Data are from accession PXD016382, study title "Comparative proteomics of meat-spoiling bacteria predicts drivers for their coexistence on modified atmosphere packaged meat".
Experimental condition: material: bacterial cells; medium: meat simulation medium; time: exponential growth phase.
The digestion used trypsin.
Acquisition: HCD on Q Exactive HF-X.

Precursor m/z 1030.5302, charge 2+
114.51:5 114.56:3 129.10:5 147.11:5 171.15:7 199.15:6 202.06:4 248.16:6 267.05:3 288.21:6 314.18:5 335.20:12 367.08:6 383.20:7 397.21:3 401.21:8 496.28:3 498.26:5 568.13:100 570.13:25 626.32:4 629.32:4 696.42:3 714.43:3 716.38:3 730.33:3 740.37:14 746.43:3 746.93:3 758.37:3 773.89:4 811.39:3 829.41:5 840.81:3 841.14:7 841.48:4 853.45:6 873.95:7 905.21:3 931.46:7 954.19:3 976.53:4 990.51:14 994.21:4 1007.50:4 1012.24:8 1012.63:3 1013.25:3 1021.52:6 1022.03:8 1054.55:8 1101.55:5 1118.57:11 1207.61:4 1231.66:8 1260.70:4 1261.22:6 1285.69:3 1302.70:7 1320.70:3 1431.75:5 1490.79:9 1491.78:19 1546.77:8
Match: VVDSIDEAIQHINQYSTK [very strong, 99%]
PTMs: none | Theoretical neutral mass: 2059.0222 Da | Matched intensity: 43% | Backbone bonds with an ion: 15 of 17 | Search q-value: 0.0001 | Measured neutral mass: 2059.046 Da
Peak labels:
129.10 → y1-H2O
147.11 → y1
171.15 → a2
199.15 → b2
248.16 → y2
314.18 → b3
335.20 → y3
383.20 → b4-H2O
401.21 → b4
496.28 → b5-H2O
626.32 → y5
629.32 → b6
716.38 → y12^2+
740.37 → y6
758.37 → b7
773.89 → y13^2+
811.39 → b8-H2O
829.41 → b8
853.45 → y7
873.95 → y15^2+
931.46 → y16^2+
990.51 → y8
1021.52 → precursor-H2O^2+
1022.03 → precursor-NH3^2+
1101.55 → y9-NH3
1118.57 → y9
1207.61 → b11
1231.66 → y10
1302.70 → y11
1320.70 → b12
1431.75 → y12
1546.77 → y13